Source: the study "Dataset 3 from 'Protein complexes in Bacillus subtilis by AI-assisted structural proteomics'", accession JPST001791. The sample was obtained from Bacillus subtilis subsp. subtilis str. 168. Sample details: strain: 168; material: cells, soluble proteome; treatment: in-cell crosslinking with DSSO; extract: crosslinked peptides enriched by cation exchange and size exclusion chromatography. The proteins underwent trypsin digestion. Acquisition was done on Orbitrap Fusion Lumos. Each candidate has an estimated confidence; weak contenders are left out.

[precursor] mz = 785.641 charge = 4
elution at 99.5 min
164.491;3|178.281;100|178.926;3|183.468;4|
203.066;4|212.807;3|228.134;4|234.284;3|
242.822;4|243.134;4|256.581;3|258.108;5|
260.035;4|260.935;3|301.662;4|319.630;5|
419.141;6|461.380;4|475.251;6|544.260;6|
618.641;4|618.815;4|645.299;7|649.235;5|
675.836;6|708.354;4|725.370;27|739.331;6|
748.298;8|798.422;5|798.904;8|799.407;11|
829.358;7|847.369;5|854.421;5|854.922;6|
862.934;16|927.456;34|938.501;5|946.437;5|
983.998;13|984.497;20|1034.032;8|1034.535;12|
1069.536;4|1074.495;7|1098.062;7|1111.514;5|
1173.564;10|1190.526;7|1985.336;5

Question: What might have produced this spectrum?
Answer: {"SDTDTEVVVQVIEQFVNGGLETEEAFRK": "99%"}

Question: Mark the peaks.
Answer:
927.456: y16++
725.370: y13++
984.497: y17++ iso1
862.934: y15++
983.998: y17++
799.407: y14++ iso1
1173.564: b11
748.298: b7
798.904: y14++
1074.495: b10
829.358: b8-H2O
675.836: y12++
854.922: y15-NH3++ iso1
419.141: b4
847.369: b8
854.421: y15-NH3++
946.437: b9
649.235: b6
618.815: y11++
228.134: int GGL
618.641: y16+++
203.066: b2